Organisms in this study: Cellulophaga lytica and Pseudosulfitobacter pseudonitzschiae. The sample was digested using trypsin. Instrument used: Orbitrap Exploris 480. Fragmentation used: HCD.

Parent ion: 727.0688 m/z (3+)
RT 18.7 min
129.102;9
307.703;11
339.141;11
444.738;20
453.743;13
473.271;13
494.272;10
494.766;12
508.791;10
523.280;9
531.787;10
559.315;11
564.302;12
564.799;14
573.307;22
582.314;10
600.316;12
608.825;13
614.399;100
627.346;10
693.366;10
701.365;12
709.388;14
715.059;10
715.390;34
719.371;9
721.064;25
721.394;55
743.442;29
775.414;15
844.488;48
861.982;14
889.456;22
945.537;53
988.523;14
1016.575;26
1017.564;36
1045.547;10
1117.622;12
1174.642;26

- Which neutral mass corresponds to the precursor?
  It comes to 2178.185 Da, via (m/z − 1.00728) × 3.

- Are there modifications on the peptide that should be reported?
  None.

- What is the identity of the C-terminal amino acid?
  Residue: lysine (K).

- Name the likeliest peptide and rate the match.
  QGATVHVVNVGTATTEPTIRK
ID confidence: 0.99

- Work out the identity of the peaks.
  y5: 614.399
y5++: 307.703
y6: 743.442
y7: 844.488
y8: 945.537
y8++: 473.271
y9: 1016.575
y9++: 508.791
y10: 1117.622
y10++: 559.315
y11: 1174.642
y16++: 861.982
b7: 693.366
b9++: 453.743
b11++: 531.787
b12++: 582.314
y1-H2O: 129.102
b8-NH3: 775.414
b9-NH3: 889.456
b9-H2O++: 444.738
b10-NH3: 988.523
b10-H2O++: 494.272
b10-NH3++: 494.766
b11-NH3: 1045.547
b11-NH3++: 523.280
b12-H2O++: 573.307
b13-H2O++: 608.825
parent-H2O+++: 721.064
parent-NH3+++: 721.394

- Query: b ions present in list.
  b7, b9, b11 and b12.